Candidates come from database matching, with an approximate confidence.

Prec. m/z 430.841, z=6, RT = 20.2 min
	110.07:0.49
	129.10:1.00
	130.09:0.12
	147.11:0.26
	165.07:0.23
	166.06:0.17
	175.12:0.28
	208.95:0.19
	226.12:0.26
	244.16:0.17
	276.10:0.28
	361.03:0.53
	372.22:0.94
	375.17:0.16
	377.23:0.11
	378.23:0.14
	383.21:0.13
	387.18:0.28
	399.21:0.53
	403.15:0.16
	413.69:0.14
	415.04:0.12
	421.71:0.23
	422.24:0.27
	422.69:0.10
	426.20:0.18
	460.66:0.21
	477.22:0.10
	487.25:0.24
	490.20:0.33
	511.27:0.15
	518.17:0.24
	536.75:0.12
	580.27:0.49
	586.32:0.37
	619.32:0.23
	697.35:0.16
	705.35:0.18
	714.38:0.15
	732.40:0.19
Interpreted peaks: 110.07 immonium H; 166.06 b1; 175.12 y1; 383.21 y3; 387.18 y10+++; 403.15 b7++; 421.71 y7++; 460.66 b8++; 477.22 y8-H2O++; 511.27 y4; 518.17 b9++; 536.75 y9++; 580.27 y10++; 705.35 y6
Sequence: [Formyl]-HQGHSDDDDDDGVSTEHGHQAHR
Certainty: likely
Not ruled out: HQGHS[Formyl]DDDDDDGVSTEHGHQAHR, unlikely
The doubt is over which residue is modified.
Protein match: Histidine-rich calcium-binding protein (Hrc, Q9WVE4)
Protein's organism: Mus musculus
Measured neutral mass: 2579.002 Da

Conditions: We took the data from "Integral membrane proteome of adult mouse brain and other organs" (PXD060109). The sample was taken from Mus musculus. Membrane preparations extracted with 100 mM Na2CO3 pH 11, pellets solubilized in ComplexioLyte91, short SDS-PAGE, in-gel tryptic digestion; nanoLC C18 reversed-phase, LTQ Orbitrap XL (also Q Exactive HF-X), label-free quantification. Sample details: genotype: wild type; material: heart; extract: integral membrane fraction (carbonate-extracted); time: adult. The peptides result from digestion with trypsin.